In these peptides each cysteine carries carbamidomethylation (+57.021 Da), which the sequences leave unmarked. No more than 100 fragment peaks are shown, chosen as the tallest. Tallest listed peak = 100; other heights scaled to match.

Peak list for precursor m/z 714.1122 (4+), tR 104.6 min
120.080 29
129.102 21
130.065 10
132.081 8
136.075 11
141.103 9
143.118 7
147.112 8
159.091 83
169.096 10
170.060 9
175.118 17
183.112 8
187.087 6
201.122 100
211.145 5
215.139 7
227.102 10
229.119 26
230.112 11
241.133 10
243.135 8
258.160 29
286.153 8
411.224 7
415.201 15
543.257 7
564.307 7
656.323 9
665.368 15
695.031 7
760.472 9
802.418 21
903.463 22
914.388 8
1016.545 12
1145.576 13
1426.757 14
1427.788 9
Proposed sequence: DIWVEEPESKDVPAIEITHTFLER [strong]
PTMs: none
Formula: C129H197N31O42
Error: -1.2 ppm
Intensity explained: 71%
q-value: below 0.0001
Species: Rattus norvegicus
Measured neutral mass: 2852.420 Da
Stretches of unproven order: D1-I2, V4-V12, P13-I15, F21-E23
Annotation:
120.080,immonium F
141.103,int PA-CO
159.091,immonium W
169.096,int PA
175.118,y1+
201.122,a2+
215.139,int IT
227.102,int EP
229.119,b2+
243.135,int IE
286.153,y2-H2O+
411.224,int PAIE
415.201,b3+
564.307,y4+
656.323,int PESKDV
665.368,y5+
802.418,y6+
903.463,y7+
1016.545,y8+
1145.576,y9+
1426.757,y12+

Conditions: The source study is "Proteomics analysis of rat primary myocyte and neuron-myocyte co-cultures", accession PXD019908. Derived from Rattus norvegicus. enzyme=trypsin. Measurements were performed with Q Exactive as the instrument.